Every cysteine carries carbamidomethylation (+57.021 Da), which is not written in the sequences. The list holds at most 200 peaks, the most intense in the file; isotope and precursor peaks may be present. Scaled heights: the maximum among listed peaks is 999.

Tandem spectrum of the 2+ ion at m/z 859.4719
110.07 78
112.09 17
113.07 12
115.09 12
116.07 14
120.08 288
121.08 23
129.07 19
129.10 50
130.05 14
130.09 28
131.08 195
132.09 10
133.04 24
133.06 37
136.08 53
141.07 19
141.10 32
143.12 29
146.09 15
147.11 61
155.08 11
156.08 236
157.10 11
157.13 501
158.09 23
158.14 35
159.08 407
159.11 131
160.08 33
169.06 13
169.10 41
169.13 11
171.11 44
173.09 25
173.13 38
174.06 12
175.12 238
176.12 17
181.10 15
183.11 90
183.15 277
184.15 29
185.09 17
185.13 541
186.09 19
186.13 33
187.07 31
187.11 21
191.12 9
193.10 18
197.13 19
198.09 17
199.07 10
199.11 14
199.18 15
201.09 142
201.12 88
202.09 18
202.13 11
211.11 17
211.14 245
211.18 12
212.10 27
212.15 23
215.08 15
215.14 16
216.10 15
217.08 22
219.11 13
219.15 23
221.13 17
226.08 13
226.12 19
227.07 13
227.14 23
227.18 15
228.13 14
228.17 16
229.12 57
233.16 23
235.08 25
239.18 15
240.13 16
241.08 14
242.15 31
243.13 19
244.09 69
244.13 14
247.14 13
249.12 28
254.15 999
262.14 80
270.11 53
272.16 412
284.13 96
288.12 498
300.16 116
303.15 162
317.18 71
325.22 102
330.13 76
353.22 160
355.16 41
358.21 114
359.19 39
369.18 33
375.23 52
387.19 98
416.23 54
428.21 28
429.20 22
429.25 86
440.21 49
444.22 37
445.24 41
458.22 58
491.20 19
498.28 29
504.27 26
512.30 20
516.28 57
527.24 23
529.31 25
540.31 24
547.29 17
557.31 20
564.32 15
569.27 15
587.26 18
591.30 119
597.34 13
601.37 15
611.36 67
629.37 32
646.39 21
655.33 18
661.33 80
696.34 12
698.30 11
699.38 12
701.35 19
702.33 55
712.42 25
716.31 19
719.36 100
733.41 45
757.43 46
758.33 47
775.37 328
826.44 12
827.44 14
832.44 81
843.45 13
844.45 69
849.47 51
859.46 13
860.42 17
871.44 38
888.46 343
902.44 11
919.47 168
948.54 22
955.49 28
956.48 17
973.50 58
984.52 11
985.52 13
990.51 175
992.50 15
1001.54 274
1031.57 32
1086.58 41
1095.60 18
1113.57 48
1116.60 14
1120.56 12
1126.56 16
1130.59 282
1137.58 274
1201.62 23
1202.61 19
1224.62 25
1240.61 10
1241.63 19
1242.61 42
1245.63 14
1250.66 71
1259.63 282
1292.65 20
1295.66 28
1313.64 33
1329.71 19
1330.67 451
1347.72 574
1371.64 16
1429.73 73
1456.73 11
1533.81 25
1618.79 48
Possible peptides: {"AISVPLFASLQSEIDK": "secure, 99%"}
Modifications: none
Chemical formula: C78H128N18O25
Error: -0.3 ppm
Intensity explained: 51%
From protein: Protein BCCIP homolog (LOC118270656, A0A2H1X1Z7)
Residues: 180-195
Cleavage: one end was not made by the enzyme
Peak identities: 147.11 = y1, 262.14 = y2, 375.23 = y3, 504.27 = y4, 591.30 = y5, 719.36 = y6, 832.44 = y7, 919.47 = y8, 990.51 = y9, 1137.58 = y10, 1250.66 = y11, 1347.72 = y12, 1533.81 = y14, 185.13 = b2, 272.16 = b3, 129.10 = y1-H2O, 130.09 = y1-NH3, 244.13 = y2-H2O, 701.35 = y6-H2O, 702.33 = y6-NH3, 902.44 = y8-NH3, 1120.56 = y10-NH3, 1329.71 = y12-H2O, 254.15 = b3-H2O, 353.22 = b4-H2O, 157.13 = a2, 131.08 = int AS-CO, 141.07 = int AS-H2O, 159.08 = int AS, 159.11 = int SV-CO, 169.10 = int SV-H2O, 169.13 = int VP-CO, 173.13 = int IS-CO, 183.11 = int IS-H2O, 183.15 = int PL-CO, 187.11 = int SV, 191.12 = int FA-CO, 197.13 = int VP, 198.09 = int QS-H2O, 199.07 = int SE-H2O, 201.12 = int IS, 211.14 = int PL, 215.14 = int EI-CO, 216.10 = int QS, 217.08 = int SE, 219.11 = int FA, 229.12 = int ID, 242.15 = int LQ, 243.13 = int EI, 358.21 = int PLF, 429.25 = int PLFA, 458.22 = int LQSE, 516.28 = int PLFAS, 120.08 = imm F, 121.08 = imm F isotope, 132.09 = int AS-CO isotope, 158.14 = a2 isotope, 160.08 = int AS isotope, 184.15 = int PL-CO isotope, 186.13 = b2 isotope, 202.13 = int IS isotope, 212.15 = int PL isotope

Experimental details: Species in the dataset: Spodoptera frugiperda and Trichoplusia ni. The sample: strain: Sf21; material: cells; extract: tryptic peptides, high pH reversed-phase prefractionated; method: MaxQuant Andromeda peak list, HCD FTMS. Cleavage enzyme: trypsin. Fragments with a clear isotope pattern were recalculated as singly charged ions.